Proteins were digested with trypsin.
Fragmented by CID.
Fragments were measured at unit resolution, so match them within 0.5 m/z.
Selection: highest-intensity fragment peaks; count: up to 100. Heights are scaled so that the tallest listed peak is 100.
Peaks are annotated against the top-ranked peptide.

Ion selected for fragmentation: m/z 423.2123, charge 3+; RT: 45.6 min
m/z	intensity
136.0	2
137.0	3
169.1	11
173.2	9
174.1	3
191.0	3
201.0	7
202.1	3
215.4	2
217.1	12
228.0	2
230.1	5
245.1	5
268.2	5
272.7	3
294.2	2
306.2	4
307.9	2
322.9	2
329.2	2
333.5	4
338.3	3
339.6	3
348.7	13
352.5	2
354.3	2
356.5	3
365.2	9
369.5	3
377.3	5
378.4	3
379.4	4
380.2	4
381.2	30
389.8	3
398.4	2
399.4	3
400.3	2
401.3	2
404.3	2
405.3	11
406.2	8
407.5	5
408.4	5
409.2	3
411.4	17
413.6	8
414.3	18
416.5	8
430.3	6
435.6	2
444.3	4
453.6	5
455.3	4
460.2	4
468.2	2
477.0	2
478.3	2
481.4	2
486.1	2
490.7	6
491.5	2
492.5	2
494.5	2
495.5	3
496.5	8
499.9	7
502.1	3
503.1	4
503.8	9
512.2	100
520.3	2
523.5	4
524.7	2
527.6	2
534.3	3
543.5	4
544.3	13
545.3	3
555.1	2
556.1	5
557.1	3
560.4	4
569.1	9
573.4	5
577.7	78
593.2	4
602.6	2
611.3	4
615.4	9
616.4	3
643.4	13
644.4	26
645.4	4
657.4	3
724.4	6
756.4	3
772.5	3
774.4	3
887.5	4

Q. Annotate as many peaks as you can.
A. 512.2 (y8^2); 577.7 (y9^2); 381.2 (y3); 544.3 (y4); 217.1 (a2); 569.1 (y9-H2O^2); 724.4 (b6); 245.1 (b2); 887.5 (b7); 611.3 (b5); 657.4 (y5); 545.3 (y4 iso1); 772.5 (y6); 136.0 (immonium Y)

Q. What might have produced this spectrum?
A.
1. LMNHDLYPEK(+8), 0.99

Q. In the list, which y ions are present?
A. y3, y4, y5, y6, y8 and y9.

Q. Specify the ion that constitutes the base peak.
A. m/z 512.2 is due to y8^2, that is, the last 8 residues (NHDLYPEK), charge 2+.

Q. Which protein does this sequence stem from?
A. NADPH-dependent 7-cyano-7-deazaguanine reductase (queF, A6QF37), residues 153 to 162.